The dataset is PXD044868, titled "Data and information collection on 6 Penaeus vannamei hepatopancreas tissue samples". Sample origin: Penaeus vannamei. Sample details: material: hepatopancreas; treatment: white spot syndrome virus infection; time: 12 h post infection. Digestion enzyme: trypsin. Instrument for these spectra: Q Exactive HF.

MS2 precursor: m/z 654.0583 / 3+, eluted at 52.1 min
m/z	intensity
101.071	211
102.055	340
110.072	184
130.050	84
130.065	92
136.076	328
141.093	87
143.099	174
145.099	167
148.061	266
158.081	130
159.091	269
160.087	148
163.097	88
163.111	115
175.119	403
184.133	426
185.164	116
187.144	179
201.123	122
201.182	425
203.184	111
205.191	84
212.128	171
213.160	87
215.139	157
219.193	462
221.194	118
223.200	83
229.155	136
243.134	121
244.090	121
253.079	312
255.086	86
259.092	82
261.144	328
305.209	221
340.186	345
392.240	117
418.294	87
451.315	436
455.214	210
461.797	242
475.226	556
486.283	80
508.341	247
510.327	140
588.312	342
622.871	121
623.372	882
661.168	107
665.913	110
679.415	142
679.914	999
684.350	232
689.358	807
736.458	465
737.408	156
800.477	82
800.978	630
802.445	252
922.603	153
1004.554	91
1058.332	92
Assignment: [+304.2054]-K[+304.2054]NAPPELLEVLE (high)
Modified residues: an iTRAQ 8-plex tag on the N-terminus and an iTRAQ 8-plex tag on K1
Chemical formula: C75[13C]14H150N20[15N]2O26
Monoisotopic mass: 1959.1502 Da
Precursor error: +1.5 ppm
Backbone bonds with an ion: 8 of 11
Termini: one end was not made by the enzyme
Annotated peaks:
ion	m/z
b7++	679.914
b6++	623.372
b9++	800.978
b8++	736.458
int. PEL	340.186
Imm-E	102.055
y2+	261.144
y1+	148.061
b3++	461.797
intact tag	305.209
b4++	510.327
y2-H2O+	243.134
y1-H2O+	130.050